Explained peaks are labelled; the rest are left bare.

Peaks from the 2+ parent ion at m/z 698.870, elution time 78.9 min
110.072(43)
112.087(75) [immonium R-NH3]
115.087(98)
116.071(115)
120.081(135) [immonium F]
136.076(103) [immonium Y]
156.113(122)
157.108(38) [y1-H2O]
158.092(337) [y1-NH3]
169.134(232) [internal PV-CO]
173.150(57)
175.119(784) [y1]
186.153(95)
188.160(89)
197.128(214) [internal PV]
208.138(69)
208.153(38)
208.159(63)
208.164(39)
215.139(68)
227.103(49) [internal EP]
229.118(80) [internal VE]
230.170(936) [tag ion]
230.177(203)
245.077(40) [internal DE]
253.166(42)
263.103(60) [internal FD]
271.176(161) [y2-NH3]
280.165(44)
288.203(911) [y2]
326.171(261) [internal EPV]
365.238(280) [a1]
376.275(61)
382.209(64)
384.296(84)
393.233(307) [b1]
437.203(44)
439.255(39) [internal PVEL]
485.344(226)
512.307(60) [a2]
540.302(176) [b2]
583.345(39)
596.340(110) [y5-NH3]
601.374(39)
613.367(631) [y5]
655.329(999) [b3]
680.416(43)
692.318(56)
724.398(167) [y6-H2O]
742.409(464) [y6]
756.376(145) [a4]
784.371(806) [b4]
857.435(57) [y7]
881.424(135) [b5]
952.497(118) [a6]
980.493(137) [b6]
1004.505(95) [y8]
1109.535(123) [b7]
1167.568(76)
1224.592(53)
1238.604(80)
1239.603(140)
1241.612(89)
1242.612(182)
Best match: [TMT6plex]-YFDEPVELR (secure, 99%)
Elemental formula: C62[13C]4H98N13[15N]O19
Explained intensity: 79%
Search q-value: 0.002
Protein match: ADP-ribosylation factor GTPase-activating protein 3 (ARFGAP3, Q9NP61)
Protein positions: 356-364
Taxon: Homo sapiens
Specificity: one end was not made by the enzyme

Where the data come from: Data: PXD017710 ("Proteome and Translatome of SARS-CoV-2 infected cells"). This one is from Homo sapiens. Experimental condition: run type: fraction series; material: cells; fraction: 2. Peptides were generated by digestion with trypsin. Instrument = Q Exactive HF; fragmentation = HCD.